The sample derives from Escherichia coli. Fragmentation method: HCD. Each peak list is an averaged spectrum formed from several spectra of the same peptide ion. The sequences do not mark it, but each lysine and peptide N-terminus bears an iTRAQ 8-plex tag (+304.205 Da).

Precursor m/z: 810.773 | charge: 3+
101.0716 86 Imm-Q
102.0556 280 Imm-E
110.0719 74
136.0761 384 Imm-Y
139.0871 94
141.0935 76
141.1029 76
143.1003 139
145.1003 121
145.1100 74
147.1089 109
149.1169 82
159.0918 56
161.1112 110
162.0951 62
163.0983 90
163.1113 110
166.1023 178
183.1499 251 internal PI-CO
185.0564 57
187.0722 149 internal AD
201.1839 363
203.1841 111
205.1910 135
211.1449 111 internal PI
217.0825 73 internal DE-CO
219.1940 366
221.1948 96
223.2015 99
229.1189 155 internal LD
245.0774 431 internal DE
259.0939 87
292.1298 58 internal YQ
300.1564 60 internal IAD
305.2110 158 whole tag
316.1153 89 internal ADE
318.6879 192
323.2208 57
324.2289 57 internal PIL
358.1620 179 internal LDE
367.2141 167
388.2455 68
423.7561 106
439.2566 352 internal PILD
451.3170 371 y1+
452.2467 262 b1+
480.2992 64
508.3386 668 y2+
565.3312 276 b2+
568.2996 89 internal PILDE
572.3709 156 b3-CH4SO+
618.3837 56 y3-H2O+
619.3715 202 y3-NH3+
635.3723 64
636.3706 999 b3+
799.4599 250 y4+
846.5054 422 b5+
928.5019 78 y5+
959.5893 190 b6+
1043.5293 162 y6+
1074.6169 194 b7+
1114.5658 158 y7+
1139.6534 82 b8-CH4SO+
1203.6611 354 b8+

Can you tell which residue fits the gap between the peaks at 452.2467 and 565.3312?
It works out to 113.0845, which fits leucine or isoleucine (L/I) (residue mass 113.0841).

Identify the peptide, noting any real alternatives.
M[Oxidation]IAPILDEIADEYQGK (prob. 99%)

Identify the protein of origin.
Thioredoxin 1 (trxA, P0AA25), residues 38 to 53.